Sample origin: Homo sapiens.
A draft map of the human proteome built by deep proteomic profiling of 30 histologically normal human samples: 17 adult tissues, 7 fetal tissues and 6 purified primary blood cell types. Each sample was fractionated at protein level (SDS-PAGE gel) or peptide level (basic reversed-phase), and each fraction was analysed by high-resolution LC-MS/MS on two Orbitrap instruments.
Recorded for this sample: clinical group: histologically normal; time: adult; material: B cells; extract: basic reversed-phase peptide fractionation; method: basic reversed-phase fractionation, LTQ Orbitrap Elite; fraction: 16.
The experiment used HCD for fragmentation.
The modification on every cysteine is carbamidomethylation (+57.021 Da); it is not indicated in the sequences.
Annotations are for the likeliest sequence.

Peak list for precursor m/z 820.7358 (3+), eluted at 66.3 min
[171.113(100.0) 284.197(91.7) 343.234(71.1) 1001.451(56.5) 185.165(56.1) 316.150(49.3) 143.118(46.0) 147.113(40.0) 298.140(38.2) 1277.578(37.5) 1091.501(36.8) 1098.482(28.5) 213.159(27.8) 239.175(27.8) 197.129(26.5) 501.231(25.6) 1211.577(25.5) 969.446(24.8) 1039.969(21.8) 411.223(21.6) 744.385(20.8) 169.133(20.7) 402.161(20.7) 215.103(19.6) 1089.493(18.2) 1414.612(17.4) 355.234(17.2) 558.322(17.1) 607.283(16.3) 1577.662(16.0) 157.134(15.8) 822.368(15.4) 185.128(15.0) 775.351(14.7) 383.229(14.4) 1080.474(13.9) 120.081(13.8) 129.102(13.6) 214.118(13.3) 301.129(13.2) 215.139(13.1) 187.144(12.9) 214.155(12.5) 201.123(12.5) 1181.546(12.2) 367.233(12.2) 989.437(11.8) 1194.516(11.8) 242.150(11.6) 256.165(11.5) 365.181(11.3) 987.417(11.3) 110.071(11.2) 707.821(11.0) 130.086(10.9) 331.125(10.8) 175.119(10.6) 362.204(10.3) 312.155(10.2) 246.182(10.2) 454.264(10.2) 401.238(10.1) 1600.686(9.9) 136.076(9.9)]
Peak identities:
immonium H 110.07
y(1)-18 129.10
y(1)-17 130.09
immonium Y 136.08
a(2) 143.12
y(1) 147.11
b(2) 171.11
y(2) 246.18
b(3) 284.20
internal-VTD-18 298.14
internal-VTD 316.15
internal-TDN 331.13
y(3) 343.23
internal-TDNA 402.16
y(4)-17 454.26
y(5) 558.32
y(12)(2+) 707.82
y(7) 744.39
y(19)-17(2+) 1080.47
y(10) 1091.50
y(11) 1277.58
Best match: VALVTDNAVYHWSMEGESQPVK
P(correct): 0.90
Modifications: none
Theoretical neutral mass: 2459.1791 Da
Taxon: Homo sapiens
Observed mass: 2459.186 Da